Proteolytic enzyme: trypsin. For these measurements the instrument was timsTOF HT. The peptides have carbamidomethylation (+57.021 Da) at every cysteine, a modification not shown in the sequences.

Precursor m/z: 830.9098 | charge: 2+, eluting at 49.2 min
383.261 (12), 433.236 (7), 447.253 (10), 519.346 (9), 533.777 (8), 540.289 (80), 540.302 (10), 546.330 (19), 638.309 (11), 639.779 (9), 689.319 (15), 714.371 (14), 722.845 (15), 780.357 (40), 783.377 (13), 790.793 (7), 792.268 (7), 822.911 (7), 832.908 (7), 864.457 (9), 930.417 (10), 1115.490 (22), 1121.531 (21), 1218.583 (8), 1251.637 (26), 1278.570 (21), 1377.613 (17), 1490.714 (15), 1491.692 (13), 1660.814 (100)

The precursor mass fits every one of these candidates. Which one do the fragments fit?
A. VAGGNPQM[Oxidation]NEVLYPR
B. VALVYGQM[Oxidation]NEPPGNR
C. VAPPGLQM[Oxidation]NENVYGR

Candidate B, VALVYGQM[Oxidation]NEPPGNR.

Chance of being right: 0.99
Ions assigned: 383.261 [b4]; 540.289 [y5]; 546.330 [b5]; 639.779 [y11^2+]; 689.319 [y12^2+]; 714.371 [b7-NH3]; 783.377 [y7]; 930.417 [y8]; 1115.490 [y10]; 1121.531 [b10]; 1218.583 [b11]; 1251.637 [b12-CH4SO]; 1278.570 [y11]; 1377.613 [y12]; 1490.714 [y13]; 1660.814 [precursor]